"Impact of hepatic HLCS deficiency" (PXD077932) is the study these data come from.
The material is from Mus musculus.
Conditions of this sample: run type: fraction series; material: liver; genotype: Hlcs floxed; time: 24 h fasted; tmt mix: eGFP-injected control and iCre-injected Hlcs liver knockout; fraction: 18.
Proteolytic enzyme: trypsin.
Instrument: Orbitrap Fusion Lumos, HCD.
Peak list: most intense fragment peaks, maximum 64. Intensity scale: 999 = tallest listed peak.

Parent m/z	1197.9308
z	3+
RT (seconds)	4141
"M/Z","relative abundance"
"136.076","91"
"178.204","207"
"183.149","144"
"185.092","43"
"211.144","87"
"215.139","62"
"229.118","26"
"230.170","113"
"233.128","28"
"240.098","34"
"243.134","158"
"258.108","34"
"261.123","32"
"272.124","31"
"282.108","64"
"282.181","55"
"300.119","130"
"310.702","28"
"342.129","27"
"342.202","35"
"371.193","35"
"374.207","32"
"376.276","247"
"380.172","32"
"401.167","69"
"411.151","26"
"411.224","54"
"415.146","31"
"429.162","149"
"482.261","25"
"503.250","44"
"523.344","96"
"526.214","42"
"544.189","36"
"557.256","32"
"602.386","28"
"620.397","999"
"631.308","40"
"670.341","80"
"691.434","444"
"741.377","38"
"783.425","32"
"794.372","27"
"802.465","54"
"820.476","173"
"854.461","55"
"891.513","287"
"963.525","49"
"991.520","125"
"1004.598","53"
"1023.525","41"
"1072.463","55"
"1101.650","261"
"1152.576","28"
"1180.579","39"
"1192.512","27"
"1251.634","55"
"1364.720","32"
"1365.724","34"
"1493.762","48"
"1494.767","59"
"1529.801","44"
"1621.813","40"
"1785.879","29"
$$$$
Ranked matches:
1. IEVEQALAHPYLEQYYDPSDEPIAEAPFK(tmt)	99%
Modifications: a TMT 6/10/11-plex tag on K29
Theoretical neutral mass: 3590.7660 Da
Error: +1.3 ppm
Share of listed intensity explained: 88%
Backbone bonds with an ion: 19 of 28
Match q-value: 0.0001
Source protein: Mitogen-activated protein kinase 1 (Mapk1, P63085)
Protein positions: 300-328
Species: Mus musculus
Order taken from the database: I1-E2, E4-A6, P10-Y11, Y15-D17, P18-E21
Labelled peaks:
  620.397 y3
  691.434 y4
  891.513 y6
  1101.650 y8
  376.276 y1
  820.476 y5
  243.134 b2
  429.162 internal PSDE
  183.149 internal PI-CO
  300.119 internal DPS
  991.520 b9
  230.170 tag ion
  523.344 y2
  136.076 imm Y
  211.144 internal PI
  670.341 b6
  282.108 internal DPS-H2O
  215.139 a2
  1494.767 b13 13C
  1251.634 b11
  282.181 internal PIA
  854.461 b8
  802.465 y5-H2O
  411.224 internal EPIA
  1004.598 y7
  963.525 a9
  1493.762 b13
  503.250 internal PYLE
  1529.801 y12
  185.092 internal PS
  526.214 internal PSDEP
  1621.813 b14
  631.308 internal PYLEQ
  371.193 internal LEQ
  342.202 b3
  258.108 internal EQ
  1365.724 b12 13C
  240.098 internal EQ-H2O
  374.207 internal PYL
  783.425 b7
  1364.720 b12
  261.123 internal PY
  415.146 internal DPSD
  272.124 internal AEA
  602.386 y3-H2O
  233.128 internal PY-CO
  310.702 y3++
  342.129 internal DEP
  794.372 internal PYLEQY
  229.118 internal EV
  482.261 internal PIAEA